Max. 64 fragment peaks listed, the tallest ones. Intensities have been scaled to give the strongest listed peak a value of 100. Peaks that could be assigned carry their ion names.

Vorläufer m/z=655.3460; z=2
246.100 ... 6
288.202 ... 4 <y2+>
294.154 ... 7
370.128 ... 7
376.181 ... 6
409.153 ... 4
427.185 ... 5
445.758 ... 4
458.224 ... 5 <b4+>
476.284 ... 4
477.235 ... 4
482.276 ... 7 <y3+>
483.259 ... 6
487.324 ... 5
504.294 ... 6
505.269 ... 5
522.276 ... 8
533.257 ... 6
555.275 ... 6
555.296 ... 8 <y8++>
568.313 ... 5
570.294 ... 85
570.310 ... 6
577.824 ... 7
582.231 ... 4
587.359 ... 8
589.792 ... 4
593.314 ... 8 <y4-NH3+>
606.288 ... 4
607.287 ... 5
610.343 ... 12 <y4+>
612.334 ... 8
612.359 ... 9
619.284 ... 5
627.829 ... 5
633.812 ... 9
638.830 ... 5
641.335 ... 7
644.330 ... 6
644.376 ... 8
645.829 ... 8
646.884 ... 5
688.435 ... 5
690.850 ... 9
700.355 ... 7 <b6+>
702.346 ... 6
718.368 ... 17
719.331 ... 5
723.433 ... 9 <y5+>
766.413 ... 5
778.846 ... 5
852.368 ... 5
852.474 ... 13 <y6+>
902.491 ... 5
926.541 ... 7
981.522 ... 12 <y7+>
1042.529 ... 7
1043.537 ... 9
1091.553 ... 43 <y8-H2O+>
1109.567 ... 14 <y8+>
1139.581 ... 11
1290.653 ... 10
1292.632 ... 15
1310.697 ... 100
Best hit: SIQEELQH[Carbamidomethyl]LR (probable)
Formula: C55H92N18O19; Monoisotopic mass: 1308.6786 Da; Protein match: Plectin (Plec, Q9QXS1); Location: 1562-1571; Organism: Mus musculus; Precursor neutral mass: 1308.677 Da; Residues whose order the peaks leave open: S1-I2, L9-R10

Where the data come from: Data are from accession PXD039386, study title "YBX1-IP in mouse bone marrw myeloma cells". The material is from Mus musculus. Sample conditions: material: bone marrow myeloma cells; treatment: immunoprecipitation with anti-YBX1 antibody; extract: YBX1 immunoprecipitate, in-gel trypsin digest. Digestion protease: trypsin. Mass spectrometer Q Exactive HF, fragmentation CID.